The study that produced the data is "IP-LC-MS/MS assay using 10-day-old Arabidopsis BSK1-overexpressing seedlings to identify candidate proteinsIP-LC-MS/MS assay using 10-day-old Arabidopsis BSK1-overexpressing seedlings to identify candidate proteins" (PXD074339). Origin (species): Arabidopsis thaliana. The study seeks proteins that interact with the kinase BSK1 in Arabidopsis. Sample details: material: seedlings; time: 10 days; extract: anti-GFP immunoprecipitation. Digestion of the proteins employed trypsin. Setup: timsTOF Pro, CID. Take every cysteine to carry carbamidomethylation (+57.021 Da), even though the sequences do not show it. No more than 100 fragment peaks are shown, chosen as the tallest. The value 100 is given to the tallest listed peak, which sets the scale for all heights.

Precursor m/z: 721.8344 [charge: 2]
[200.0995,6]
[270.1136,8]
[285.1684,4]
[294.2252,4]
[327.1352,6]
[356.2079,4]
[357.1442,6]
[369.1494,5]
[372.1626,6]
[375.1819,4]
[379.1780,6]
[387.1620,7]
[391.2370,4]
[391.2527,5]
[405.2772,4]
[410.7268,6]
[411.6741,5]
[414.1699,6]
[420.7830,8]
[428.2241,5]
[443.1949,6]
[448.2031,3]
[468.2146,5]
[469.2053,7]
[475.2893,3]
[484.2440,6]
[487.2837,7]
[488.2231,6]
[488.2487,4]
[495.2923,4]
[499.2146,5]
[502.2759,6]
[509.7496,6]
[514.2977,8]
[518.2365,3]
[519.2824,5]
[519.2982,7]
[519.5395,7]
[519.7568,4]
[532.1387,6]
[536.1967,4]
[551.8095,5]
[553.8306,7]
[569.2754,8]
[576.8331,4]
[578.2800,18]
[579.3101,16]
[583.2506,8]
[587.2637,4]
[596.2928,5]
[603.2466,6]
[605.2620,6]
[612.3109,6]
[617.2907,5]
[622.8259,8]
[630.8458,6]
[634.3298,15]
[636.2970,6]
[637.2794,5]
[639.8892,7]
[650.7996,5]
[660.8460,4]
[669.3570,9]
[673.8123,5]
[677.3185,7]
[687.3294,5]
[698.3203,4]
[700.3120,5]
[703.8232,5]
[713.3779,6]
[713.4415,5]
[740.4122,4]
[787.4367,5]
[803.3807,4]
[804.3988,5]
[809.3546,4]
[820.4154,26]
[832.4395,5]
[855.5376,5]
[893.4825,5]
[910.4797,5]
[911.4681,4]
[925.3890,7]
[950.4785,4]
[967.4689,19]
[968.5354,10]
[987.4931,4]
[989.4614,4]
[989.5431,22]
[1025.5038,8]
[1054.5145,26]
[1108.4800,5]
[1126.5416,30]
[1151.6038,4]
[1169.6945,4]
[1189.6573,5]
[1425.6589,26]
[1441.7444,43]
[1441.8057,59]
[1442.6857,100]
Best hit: ATDTSFWDDRTK (90%)
Modified residues: none
Monoisotopic mass: 1441.6474 Da
Error: +4.8 ppm
Order not shown by the fragments: A1-D3, D9-K12
Marked peaks: 270.1136 b3-H2O | 484.2440 y7++ | 502.2759 y4-NH3 | 519.2824 y4 | 569.2754 y9-H2O++ | 578.2800 y9++ | 605.2620 b6-H2O | 617.2907 y5-NH3 | 634.3298 y5 | 677.3185 y11-H2O++ | 803.3807 y6-NH3 | 809.3546 b7 | 820.4154 y6 | 967.4689 y7 | 1054.5145 y8